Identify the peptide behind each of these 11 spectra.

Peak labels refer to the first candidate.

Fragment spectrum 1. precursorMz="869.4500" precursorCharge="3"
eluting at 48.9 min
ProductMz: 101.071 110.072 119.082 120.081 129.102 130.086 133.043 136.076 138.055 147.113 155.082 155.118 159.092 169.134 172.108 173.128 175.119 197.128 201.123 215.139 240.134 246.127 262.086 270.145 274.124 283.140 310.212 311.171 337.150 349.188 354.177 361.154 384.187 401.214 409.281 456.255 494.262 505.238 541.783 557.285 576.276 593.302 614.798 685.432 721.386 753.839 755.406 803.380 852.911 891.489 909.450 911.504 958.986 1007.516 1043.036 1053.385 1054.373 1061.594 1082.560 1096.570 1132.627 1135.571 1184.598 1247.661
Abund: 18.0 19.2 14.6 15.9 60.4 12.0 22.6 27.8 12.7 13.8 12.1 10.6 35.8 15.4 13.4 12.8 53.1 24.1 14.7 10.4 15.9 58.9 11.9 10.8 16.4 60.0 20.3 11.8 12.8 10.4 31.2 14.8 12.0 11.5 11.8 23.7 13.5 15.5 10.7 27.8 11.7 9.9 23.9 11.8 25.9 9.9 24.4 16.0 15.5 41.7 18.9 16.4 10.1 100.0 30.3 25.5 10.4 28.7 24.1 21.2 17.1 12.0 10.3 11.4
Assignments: y1 +R = 175.119 | y3 +PE = 401.214 | y7 = 755.406 | y8 +R = 911.504 | y8(2+) = 456.255 | y10(2+) +SD = 557.285 | y11(2+) +D = 614.798 | y13(2+) +YD = 753.839 | y14(2+) +V = 803.380 | y15(2+) +V = 852.911 | y16(2+) +L = 909.450 | y17(2+) +V = 958.986 | y18(2+) +P = 1007.516 | y19(2+) +A = 1043.036 | y21(2+) +GQ = 1135.571 | b2 +[-17.0265]-QK = 240.134 | b6 = 593.302 | y3-NH3 = 384.187 | b5-NH3 = 505.238 | b6-NH3 = 576.276 | internal PGQ = 283.140 | internal PVL = 310.212 | internal PGQA = 354.177 | internal PVLV = 409.281 | immonium Q = 101.071 | immonium Y = 136.076
Best hit: [-17.0265]-QKPGQAPVLVVYDDSDRPSGIPER [90%]
PTMs: cyclisation to pyroglutamate on the N-terminus; Chemical formula: C114H180N32O38; Observed mass: 2605.328 Da

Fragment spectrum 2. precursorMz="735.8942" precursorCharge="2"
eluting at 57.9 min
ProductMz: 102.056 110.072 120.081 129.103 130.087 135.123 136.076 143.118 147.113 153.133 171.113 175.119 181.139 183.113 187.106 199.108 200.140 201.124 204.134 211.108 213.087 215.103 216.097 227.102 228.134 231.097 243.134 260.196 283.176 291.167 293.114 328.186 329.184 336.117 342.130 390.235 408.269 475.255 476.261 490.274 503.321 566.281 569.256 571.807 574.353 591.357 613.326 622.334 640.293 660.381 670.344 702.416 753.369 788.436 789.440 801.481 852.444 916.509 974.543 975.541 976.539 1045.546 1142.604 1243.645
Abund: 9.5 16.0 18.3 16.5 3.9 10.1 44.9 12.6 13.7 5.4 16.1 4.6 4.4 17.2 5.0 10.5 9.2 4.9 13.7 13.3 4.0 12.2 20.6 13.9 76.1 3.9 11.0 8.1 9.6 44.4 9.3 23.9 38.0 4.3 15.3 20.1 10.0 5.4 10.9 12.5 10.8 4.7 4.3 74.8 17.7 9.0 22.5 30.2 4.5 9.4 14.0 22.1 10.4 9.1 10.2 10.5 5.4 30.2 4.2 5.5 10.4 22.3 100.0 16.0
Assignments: y1 +K = 147.113 | y2 +G = 204.134 | y3 +S = 291.167 | y4 +V = 390.235 | y5 +L = 503.321 | y6 +A = 574.353 | y7 +Q = 702.416 | y8 +V = 801.481 | y9 +D = 916.509 | y10 +E = 1045.546 | y11 +P = 1142.604 | y11(2+) = 571.807 | y12 +T = 1243.645 | y12(2+) = 622.334 | b2 +LN = 228.134 | b3 +T = 329.184 | y1-H2O = 129.103 | y1-NH3 = 130.087 | y2-NH3 = 187.106 | y12-H2O(2+) = 613.326 | y13-H2O(2+) = 670.344 | b2-NH3 = 211.108 | a2 = 200.140 | internal TP-CO = 171.113 | internal TP = 199.108 | internal DV = 215.103 | internal NT = 216.097 | internal PE = 227.102 | internal PED = 342.130 | internal PEDVQ = 569.256 | internal PEDVQA = 640.293 | immonium E = 102.056
Best hit: LNTPEDVQALVSGK [99%]
PTMs: none; Chemical formula: C63H107N17O23; Observed mass: 1469.774 Da

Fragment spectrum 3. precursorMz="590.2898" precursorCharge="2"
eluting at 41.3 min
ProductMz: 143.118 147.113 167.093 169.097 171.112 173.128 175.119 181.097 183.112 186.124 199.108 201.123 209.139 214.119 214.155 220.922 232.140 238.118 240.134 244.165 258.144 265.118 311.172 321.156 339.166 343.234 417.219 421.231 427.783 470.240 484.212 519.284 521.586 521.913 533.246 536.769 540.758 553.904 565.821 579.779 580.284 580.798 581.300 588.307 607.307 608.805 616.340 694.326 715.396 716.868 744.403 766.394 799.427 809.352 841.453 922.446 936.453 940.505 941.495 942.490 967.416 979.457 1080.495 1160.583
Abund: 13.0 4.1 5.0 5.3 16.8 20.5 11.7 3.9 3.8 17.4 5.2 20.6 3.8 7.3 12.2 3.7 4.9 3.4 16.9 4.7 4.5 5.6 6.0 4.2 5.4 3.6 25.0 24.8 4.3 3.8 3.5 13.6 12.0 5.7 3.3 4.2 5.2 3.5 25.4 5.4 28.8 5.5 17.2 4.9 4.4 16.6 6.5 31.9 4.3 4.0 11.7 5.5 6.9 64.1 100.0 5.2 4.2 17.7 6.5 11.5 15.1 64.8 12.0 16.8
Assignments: y1 +R = 175.119 | y2 +G = 232.140 | y4 +GQ = 417.219 | y5 +Y = 580.284 | y6 +N = 694.326 | y7 +D = 809.352 | y8 +I = 922.446 | y9 +G = 979.457 | y10(2+) +T = 540.758 | b2 +VT = 201.123 | b3 +G = 258.144 | b2-H2O = 183.112 | b3-H2O = 240.134 | a2 = 173.128
Best hit: VTGIDNYGQGR [99%]
PTMs: none; Chemical formula: C49H78N16O18; Observed mass: 1178.565 Da

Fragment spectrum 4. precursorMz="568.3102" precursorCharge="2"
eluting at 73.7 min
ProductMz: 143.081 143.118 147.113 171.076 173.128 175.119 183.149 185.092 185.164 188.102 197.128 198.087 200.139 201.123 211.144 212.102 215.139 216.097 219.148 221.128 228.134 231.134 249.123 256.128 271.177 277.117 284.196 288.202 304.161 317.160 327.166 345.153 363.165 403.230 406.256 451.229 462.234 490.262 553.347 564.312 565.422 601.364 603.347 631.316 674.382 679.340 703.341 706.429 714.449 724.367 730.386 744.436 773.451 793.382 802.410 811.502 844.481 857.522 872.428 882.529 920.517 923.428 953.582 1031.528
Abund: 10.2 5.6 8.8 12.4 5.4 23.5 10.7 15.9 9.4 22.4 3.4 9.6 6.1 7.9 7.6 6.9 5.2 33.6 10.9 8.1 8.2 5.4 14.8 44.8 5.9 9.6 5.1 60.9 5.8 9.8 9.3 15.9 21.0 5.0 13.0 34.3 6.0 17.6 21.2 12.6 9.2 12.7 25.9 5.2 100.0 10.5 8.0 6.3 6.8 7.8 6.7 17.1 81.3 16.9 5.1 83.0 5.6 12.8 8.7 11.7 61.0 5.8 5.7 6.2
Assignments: y1 +R = 175.119 | y2 +L = 288.202 | y3 +D = 403.230 | y4 +S = 490.262 | y5 +L = 603.347 | y6 +A = 674.382 | y7 +V = 773.451 | y8 +F = 920.517 | b2 +NT = 216.097 | b3 +F = 363.165 | b4 +V = 462.234 | y2-NH3 = 271.177 | b2-H2O = 198.087 | b3-H2O = 345.153 | a2 = 188.102 | internal LS-CO = 173.128 | internal LS = 201.123 | internal TF-CO = 221.128 | internal TF = 249.123 | internal VAL = 284.196
Best hit: NTFVALSDLR [99%]
PTMs: none; Chemical formula: C50H82N14O16; Observed mass: 1134.606 Da

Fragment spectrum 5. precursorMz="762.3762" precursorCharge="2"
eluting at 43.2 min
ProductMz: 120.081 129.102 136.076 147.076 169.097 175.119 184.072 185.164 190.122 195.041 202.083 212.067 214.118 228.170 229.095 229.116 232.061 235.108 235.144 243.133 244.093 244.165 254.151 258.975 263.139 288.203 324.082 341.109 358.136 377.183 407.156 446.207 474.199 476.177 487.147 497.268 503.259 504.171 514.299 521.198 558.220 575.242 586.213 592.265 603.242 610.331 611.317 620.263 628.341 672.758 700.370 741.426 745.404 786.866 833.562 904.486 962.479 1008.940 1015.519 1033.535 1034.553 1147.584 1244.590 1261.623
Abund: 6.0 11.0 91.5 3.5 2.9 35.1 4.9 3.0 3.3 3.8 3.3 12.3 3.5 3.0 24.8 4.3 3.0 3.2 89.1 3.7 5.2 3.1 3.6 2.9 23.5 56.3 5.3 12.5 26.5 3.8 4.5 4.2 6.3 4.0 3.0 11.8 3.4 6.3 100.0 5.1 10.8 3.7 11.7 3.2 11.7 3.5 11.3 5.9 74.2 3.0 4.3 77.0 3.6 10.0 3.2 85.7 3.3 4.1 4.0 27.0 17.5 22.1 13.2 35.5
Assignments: y1 +R = 175.119 | y2 +L = 288.203 | y4 +PE = 514.299 | y5 +N = 628.341 | y6 +L = 741.426 | y7 +Y = 904.486 | y8 +E = 1033.535 | y9 +N = 1147.584 | y10 +N = 1261.623 | b2 +YV = 263.139 | b3 +N = 377.183 | b5 +NE = 620.263 | y4-NH3 = 497.268 | y5-H2O = 610.331 | y5-NH3 = 611.317 | y8-H2O = 1015.519 | y10-NH3 = 1244.590 | b4-NH3 = 474.199 | b5-NH3 = 603.242 | a2 = 235.144 | internal VN = 214.118 | internal NN = 229.095 | internal EL = 243.133 | internal NE = 244.093 | internal NNE = 358.136 | internal NEY = 407.156 | internal NNEY = 521.198 | immonium Y = 136.076
Best hit: YVNNEYLNPELR [99%]
PTMs: none; Chemical formula: C68H102N18O22; Observed mass: 1522.738 Da

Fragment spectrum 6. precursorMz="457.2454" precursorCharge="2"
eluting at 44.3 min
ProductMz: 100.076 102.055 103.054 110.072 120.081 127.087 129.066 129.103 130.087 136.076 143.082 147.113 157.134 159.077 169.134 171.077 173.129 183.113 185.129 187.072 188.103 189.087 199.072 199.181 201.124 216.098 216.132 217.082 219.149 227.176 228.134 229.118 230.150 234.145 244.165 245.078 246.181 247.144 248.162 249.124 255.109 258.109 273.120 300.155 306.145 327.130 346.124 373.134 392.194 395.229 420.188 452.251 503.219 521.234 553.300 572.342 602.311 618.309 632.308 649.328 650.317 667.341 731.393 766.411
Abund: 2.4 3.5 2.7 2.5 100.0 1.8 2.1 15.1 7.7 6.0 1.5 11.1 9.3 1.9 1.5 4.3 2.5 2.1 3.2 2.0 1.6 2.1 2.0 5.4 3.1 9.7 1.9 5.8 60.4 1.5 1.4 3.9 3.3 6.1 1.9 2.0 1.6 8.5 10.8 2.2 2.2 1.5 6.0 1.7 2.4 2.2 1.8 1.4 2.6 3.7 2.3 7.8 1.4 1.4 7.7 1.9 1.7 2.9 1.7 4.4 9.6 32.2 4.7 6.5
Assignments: y1 +K = 147.113 | y2 +T = 248.162 | y3 +F = 395.229 | y4 +G = 452.251 | y5 +T = 553.300 | y6 +N = 667.341 | y7 +V = 766.411 | b2 +FV = 247.144 | y1-H2O = 129.103 | y1-NH3 = 130.087 | y2-H2O = 230.150 | y6-H2O = 649.328 | y6-NH3 = 650.317 | a2 = 219.149 | internal TG = 159.077 | internal NT-CO = 188.103 | internal NT = 216.098 | internal FT = 249.124 | internal NTG-H2O = 255.109 | internal NTG = 273.120 | internal TGF = 306.145 | internal NTGF = 420.188 | immonium F = 120.081
Best hit: FVNTGFTK [99%]
PTMs: none; Chemical formula: C43H64N10O12; Observed mass: 912.476 Da

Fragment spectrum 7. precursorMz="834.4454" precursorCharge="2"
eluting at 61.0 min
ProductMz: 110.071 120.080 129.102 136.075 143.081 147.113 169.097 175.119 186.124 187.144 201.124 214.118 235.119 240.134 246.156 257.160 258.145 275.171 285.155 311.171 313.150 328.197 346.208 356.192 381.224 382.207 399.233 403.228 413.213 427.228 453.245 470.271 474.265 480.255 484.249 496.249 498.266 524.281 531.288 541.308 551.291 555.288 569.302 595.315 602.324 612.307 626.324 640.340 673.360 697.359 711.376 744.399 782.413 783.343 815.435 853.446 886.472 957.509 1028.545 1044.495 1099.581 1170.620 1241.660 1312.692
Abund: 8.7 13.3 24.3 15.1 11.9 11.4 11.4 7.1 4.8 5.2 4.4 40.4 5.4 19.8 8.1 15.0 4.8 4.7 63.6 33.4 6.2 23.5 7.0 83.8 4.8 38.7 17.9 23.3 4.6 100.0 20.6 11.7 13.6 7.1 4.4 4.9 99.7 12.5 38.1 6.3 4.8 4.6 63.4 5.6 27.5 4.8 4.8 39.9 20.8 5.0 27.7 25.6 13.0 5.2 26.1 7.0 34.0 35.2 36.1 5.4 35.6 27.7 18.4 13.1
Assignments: y1 +R = 175.119 | y7 = 673.360 | y8 +A = 744.399 | y9 +A = 815.435 | y10 +A = 886.472 | y11 +A = 957.509 | y12 +A = 1028.545 | y13 +A = 1099.581 | y14 +A = 1170.620 | y15 +A = 1241.660 | y16 +A = 1312.692 | b2 +AA = 143.081 | b3 +A = 214.118 | b4 +A = 285.155 | b5 +A = 356.192 | b6 +A = 427.228 | b7 +A = 498.266 | b8 +A = 569.302 | b9 +A = 640.340 | b10 +A = 711.376 | b11 +A = 782.413 | b12 +A = 853.446 | y5-NH3 = 484.249 | y6-NH3 = 555.288 | b7-H2O = 480.255 | b8-H2O = 551.291 | a3 = 186.124 | a4 = 257.160 | a5 = 328.197 | a6 = 399.233 | a7 = 470.271 | a8 = 541.308
Best hit: AAAAAAAAAAAAAATATAGPR [99%]
PTMs: none; Chemical formula: C69H118N24O24; Observed mass: 1666.876 Da

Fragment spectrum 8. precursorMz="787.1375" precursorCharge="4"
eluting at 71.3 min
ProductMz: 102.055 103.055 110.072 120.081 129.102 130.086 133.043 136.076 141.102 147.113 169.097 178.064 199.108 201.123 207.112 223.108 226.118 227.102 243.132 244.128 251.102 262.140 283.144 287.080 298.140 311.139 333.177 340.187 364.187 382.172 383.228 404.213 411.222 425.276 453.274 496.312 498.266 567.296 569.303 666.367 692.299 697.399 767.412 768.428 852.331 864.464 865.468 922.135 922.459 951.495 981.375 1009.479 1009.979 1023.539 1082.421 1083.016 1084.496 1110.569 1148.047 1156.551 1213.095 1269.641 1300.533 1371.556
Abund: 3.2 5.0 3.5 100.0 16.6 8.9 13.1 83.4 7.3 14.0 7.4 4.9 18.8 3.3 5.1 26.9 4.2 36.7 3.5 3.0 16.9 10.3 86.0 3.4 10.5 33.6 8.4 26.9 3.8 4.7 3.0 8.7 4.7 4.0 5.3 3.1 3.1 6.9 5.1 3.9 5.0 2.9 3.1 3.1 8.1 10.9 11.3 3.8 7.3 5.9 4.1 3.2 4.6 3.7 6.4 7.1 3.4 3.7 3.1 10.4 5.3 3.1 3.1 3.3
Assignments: y1 +K = 147.113 | y2 +D = 262.140 | y3 +A = 333.177 | y4 +A = 404.213 | y6 +C[+57.0215]Q = 692.299 | y7 +C[+57.0215] = 852.331 | y8 +E = 981.375 | y9 +T = 1082.421 | y11 +AF = 1300.533 | y12 +A = 1371.556 | y17(2+) = 1009.479 | y18(2+) +F = 1083.016 | y19(2+) +F = 1156.551 | y20(2+) +L = 1213.095 | y21(2+) +L = 1269.641 | b2 +FY = 311.139 | b3 +A = 382.172 | y1-H2O = 129.102 | y1-NH3 = 130.086 | y2-H2O = 244.128 | y19-NH3(2+) = 1148.047 | b9-H2O = 1110.569 | a2 = 283.144 | internal AP-CO = 141.102 | internal AP = 169.097 | internal PE-CO = 199.108 | internal PE = 227.102 | internal EL = 243.132 | internal APE = 298.140 | internal PEL = 340.187 | internal APEL = 411.222 | internal PELL = 453.274 | immonium E = 102.055 | immonium F = 120.081 | immonium C(cam) = 133.043 | immonium Y = 136.076 | y17(2+) isotope = 1009.979
Best hit: FYAPELLFFAKRYKAAFTEC[+57.0215]C[+57.0215]QAADK [99%]
PTMs: carbamidomethylation on C20 and carbamidomethylation on C21; Chemical formula: C146H213N35O39S2; Observed mass: 3144.521 Da

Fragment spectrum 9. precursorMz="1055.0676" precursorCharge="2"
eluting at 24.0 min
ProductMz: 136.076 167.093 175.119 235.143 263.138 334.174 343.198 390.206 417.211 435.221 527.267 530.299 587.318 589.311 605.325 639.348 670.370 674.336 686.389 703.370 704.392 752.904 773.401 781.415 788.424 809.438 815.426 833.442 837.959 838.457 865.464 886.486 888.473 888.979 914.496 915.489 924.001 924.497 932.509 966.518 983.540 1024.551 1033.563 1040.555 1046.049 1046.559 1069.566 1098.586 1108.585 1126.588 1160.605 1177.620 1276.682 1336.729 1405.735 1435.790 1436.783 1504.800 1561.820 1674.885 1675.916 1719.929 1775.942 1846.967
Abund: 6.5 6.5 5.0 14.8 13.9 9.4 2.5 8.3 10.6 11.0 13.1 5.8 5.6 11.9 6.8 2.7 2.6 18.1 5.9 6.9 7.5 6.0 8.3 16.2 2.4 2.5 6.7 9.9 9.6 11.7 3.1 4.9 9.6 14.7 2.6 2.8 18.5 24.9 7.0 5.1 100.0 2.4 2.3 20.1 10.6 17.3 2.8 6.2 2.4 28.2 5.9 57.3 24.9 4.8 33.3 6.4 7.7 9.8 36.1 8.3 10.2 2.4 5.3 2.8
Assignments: y9 = 1040.555 | y10 +H = 1177.620 | y10(2+) = 589.311 | y11 +V = 1276.682 | y12 +E = 1405.735 | y12(2+) = 703.370 | y13 +V = 1504.800 | y13(2+) = 752.904 | y14 +G = 1561.820 | y14(2+) = 781.415 | y15 +L = 1674.885 | y15(2+) = 837.959 | y16 +T = 1775.942 | y16(2+) = 888.473 | y17 +A = 1846.967 | y17(2+) = 924.001 | b2 +YV = 263.138 | b3 +A = 334.174 | b4 +T = 435.221 | b6 +LG = 605.325 | b7 +V = 704.392 | b8 +E = 833.442 | b9 +V = 932.509 | b10 +H = 1069.566 | y10-NH3 = 1160.605 | y17-NH3(2+) = 915.489 | b4-H2O = 417.211 | b5-H2O = 530.299 | b6-H2O = 587.318 | b7-H2O = 686.389 | b8-H2O = 815.426 | b9-H2O = 914.496 | a2 = 235.143 | precursor-H2O(2+) = 1046.049 | precursor-NH3(2+) = 1046.559 | internal ATLG = 343.198 | immonium Y = 136.076 | y15(2+) isotope = 838.457 | y16(2+) isotope = 888.979 | y17(2+) isotope = 924.497
Best hit: YVATLGVEVHPLVFHTNRG [99%]
PTMs: none; Chemical formula: C97H149N27O26; Observed mass: 2108.121 Da

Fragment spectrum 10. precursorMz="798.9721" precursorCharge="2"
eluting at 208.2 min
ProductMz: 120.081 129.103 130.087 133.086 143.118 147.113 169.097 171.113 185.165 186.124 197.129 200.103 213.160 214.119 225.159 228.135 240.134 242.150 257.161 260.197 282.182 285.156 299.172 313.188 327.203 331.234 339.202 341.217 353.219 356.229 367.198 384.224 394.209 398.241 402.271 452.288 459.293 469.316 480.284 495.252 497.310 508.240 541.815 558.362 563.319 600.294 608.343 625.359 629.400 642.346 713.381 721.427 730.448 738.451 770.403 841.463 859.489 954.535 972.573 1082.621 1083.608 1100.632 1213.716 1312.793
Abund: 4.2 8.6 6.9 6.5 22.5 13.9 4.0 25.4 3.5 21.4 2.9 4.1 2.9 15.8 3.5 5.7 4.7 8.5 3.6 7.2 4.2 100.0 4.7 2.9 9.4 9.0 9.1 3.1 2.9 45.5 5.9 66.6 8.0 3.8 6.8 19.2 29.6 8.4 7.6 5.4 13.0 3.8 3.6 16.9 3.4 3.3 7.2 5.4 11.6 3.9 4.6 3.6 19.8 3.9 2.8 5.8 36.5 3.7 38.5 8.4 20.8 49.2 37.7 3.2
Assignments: y1 +K = 147.113 | y2 +I = 260.197 | y3 +A = 331.234 | y4 +A = 402.271 | y5 +G = 459.293 | y6 +V = 558.362 | y7 +A = 629.400 | y8 +T = 730.448 | y9 +E = 859.489 | y10 +L = 972.573 | y11 +Q = 1100.632 | y12 +I = 1213.716 | y13 +V = 1312.793 | b2 +GL = 171.113 | b3 +N = 285.156 | b4 +V = 384.224 | b5 +I = 497.310 | b7 +QL = 738.451 | y1-H2O = 129.103 | y1-NH3 = 130.087 | y11-H2O = 1082.621 | y11-NH3 = 1083.608 | y11-H2O(2+) = 541.815 | b4-NH3 = 367.198 | b5-NH3 = 480.284 | b6-NH3 = 608.343 | b7-NH3 = 721.427 | a2 = 143.118 | a3 = 257.161 | a4 = 356.229 | a5 = 469.316 | internal VI-CO = 185.165 | internal NV-CO = 186.124 | internal GAA = 200.103 | internal VI = 213.160 | internal NV = 214.119 | internal LN = 228.135 | internal IQ = 242.150 | internal AVGA = 299.172 | internal GAAI = 313.188 | internal LNV = 327.203 | internal VIQ = 341.217
Best hit: GLNVIQLETAVGAAIK [99%]
PTMs: none; Chemical formula: C71H125N19O22; Observed mass: 1595.930 Da

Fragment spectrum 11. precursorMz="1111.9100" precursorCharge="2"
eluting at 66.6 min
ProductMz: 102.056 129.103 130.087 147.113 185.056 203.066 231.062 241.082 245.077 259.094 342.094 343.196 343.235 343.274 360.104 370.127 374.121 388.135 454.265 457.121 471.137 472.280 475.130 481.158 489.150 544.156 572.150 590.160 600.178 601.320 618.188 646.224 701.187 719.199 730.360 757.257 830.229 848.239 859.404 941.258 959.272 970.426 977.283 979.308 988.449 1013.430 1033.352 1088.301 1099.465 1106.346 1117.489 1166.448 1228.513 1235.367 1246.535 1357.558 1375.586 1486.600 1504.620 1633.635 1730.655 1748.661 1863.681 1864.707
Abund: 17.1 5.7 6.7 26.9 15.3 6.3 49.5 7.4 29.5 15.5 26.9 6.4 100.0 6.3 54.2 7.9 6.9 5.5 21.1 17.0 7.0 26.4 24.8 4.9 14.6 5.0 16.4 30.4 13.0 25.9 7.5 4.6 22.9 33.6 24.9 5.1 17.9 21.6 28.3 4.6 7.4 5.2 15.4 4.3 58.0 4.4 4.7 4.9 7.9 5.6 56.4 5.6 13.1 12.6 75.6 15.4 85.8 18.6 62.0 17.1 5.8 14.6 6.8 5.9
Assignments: y1 +K = 147.113 | y3 +PV = 343.235 | y4 +E = 472.280 | y5 +E = 601.320 | y6 +E = 730.360 | y7 +E = 859.404 | y8 +E = 988.449 | y9 +E = 1117.489 | y10 +E = 1246.535 | y11 +E = 1375.586 | y12 +E = 1504.620 | y13 +E = 1633.635 | y14 +D = 1748.661 | b2 +DD = 231.062 | b3 +E = 360.104 | b4 +D = 475.130 | b5 +D = 590.160 | b6 +E = 719.199 | b7 +E = 848.239 | b8 +E = 977.283 | b9 +E = 1106.346 | b10 +E = 1235.367 | y1-H2O = 129.103 | y1-NH3 = 130.087 | y4-H2O = 454.265 | y8-H2O = 970.426 | y9-H2O = 1099.465 | y10-H2O = 1228.513 | y11-H2O = 1357.558 | y12-H2O = 1486.600 | y14-H2O = 1730.655 | b3-H2O = 342.094 | b4-H2O = 457.121 | b5-H2O = 572.150 | b6-H2O = 701.187 | b7-H2O = 830.229 | b8-H2O = 959.272 | b9-H2O = 1088.301 | a2 = 203.066 | internal EE-H2O = 241.082 | internal DE = 245.077 | internal EE = 259.094 | internal EEE-H2O = 370.127 | internal DEE = 374.121 | internal EEE = 388.135 | immonium E = 102.056
Best hit: DDEDDEEEEEEEEEEPVK [99%]
PTMs: none; Chemical formula: C87H127N19O49; Observed mass: 2221.805 Da

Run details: The origin of the sample is Homo sapiens. The peptide ions were fragmented by HCD.